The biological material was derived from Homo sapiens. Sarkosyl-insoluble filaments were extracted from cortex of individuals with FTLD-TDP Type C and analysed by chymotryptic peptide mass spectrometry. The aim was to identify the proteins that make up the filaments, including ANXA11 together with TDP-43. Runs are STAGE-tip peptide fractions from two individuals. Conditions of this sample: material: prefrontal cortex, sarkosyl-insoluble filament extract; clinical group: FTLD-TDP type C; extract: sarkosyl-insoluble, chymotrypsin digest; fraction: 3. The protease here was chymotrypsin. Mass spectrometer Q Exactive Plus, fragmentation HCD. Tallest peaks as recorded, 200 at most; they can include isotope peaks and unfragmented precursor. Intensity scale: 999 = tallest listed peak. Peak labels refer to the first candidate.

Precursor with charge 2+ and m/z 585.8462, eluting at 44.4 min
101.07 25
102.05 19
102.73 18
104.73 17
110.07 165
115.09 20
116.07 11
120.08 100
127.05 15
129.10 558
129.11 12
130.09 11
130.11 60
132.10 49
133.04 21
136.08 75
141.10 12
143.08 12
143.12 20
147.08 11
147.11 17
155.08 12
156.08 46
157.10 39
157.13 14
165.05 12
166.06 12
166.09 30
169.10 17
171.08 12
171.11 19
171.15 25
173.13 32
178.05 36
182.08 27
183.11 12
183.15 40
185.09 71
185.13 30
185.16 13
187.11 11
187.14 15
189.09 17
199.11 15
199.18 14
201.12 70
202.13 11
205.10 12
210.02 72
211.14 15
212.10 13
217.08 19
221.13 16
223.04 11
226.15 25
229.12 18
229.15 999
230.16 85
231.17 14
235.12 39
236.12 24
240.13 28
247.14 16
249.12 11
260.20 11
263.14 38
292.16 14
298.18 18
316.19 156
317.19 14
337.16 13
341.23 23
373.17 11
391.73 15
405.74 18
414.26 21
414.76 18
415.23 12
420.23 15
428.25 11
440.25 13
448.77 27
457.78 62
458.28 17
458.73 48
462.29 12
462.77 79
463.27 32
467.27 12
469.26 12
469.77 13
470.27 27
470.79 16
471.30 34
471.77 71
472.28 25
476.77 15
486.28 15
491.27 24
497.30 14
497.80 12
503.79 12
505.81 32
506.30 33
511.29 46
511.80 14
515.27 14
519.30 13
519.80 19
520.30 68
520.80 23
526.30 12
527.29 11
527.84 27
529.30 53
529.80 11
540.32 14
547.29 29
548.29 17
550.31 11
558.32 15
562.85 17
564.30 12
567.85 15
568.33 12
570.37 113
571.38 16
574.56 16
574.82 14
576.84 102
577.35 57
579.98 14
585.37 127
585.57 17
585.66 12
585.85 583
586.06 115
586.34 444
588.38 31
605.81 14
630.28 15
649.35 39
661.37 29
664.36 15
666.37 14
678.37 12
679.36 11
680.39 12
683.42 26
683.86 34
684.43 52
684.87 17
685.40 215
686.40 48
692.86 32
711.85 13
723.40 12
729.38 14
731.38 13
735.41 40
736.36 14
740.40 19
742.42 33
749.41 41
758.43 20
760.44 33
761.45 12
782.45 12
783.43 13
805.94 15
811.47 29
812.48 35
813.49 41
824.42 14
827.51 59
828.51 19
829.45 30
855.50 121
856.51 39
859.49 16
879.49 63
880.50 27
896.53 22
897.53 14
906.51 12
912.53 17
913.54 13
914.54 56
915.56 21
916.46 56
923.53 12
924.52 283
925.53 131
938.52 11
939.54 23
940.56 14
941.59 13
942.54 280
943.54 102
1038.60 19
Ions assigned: 129.11 -> imm R, 132.10 -> y1, 143.12 -> internal-GL-CO, 157.10 -> internal-SP-CO, 157.13 -> a2, 171.11 -> internal-GL, 173.13 -> internal-LS-CO, 183.11 -> internal-LS-H2O, 185.09 -> internal-SP, 185.13 -> b2, 201.12 -> internal-LS, 202.13 -> internal-LS isotope, 211.14 -> y2-H2O, 229.15 -> y2, 230.16 -> y2 isotope, 298.18 -> y3-H2O, 316.19 -> y3, 317.19 -> y3 isotope, 341.23 -> b3, 373.17 -> internal-N(+0.98)GLS, 428.25 -> b8++, 462.77 -> b9-H2O++, 463.27 -> b9-H2O++ isotope, 471.77 -> b9++, 511.29 -> b10-H2O++, 511.80 -> b10-H2O++ isotope, 520.30 -> b10++, 520.80 -> b10++ isotope, 529.30 -> y10++, 529.80 -> y10++ isotope, 570.37 -> b5, 576.84 -> precursor-H2O++, 577.35 -> precursor-H2O++ isotope, 585.85 -> precursor++, 685.40 -> b6, 686.40 -> b6 isotope, 742.42 -> b7, 827.51 -> a8, 828.51 -> a8 isotope, 855.50 -> b8, 856.51 -> b8 isotope, 914.54 -> a9, 924.52 -> b9-H2O, 925.53 -> b9-H2O isotope, 942.54 -> b9, 943.54 -> b9 isotope
Rank 1: LARTKN(+0.98)GLSPL (99%)
Modifications: deamidation on N6; Elemental formula: C51H91N15O16; Theoretical neutral mass: 1169.6768 Da; Bonds covered: 9 of 10; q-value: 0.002; Observed mass: 1169.678 Da; Order not fixed by the main ion series: T4-K5